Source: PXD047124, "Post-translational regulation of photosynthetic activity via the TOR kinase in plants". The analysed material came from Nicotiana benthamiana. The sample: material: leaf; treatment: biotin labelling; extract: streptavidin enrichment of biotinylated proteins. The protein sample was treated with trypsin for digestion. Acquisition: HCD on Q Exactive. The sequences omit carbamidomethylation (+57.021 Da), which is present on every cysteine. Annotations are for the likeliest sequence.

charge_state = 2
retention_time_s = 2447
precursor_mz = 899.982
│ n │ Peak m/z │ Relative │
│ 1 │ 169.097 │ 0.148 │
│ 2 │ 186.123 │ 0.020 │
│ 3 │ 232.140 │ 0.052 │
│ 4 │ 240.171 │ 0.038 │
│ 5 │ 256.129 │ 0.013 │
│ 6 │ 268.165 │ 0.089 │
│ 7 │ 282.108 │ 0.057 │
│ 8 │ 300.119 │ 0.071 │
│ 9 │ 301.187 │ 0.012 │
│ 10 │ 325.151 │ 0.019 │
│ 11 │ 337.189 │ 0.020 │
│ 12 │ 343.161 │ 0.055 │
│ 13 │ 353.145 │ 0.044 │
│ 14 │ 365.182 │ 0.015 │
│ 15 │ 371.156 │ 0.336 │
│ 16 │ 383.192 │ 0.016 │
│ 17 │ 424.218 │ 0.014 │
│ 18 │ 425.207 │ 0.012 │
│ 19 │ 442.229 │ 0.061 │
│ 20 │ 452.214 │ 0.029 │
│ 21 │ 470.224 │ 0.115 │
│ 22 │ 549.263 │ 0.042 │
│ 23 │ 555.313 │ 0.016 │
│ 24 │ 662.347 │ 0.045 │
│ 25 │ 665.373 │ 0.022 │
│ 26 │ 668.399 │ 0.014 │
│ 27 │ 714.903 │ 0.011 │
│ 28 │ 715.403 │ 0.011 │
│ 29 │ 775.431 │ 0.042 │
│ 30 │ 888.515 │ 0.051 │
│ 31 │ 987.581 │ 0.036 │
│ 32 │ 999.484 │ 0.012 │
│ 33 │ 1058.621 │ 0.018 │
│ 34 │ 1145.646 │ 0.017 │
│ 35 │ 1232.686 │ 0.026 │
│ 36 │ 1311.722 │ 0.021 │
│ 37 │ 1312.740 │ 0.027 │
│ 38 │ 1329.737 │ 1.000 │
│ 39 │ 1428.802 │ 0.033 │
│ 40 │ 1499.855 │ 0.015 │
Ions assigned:
| m/z | ion |
|---|---|
| 169.097 | int(PA) |
| 232.140 | y2 |
| 256.129 | int(SPA) |
| 268.165 | int(PAV) |
| 282.108 | b3-H2O |
| 300.119 | b3 |
| 343.161 | a4 |
| 353.145 | b4-H2O |
| 371.156 | b4 |
| 442.229 | a5 |
| 452.214 | b5-H2O |
| 470.224 | b5 |
| 549.263 | y5 |
| 555.313 | int(PSSAVL) |
| 662.347 | y6 |
| 665.373 | y13^2+ |
| 714.903 | y14^2+ |
| 715.403 | y14^2+ iso1 |
| 775.431 | y7 |
| 888.515 | y8 |
| 987.581 | y9 |
| 1058.621 | y10 |
| 1145.646 | y11 |
| 1232.686 | y12 |
| 1311.722 | y13-H2O |
| 1329.737 | y13 |
| 1428.802 | y14 |
| 1499.855 | y15 |
Peptide candidates:
1. DSPAVPSSAVLLLTTDGR - 0.99
Theoretical neutral mass: 1797.9472 Da
Intensity explained: 92%
Cleavages seen: 12 of 17
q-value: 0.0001
Residues whose order the peaks leave open: D1-P3, T14-D16, G17-R18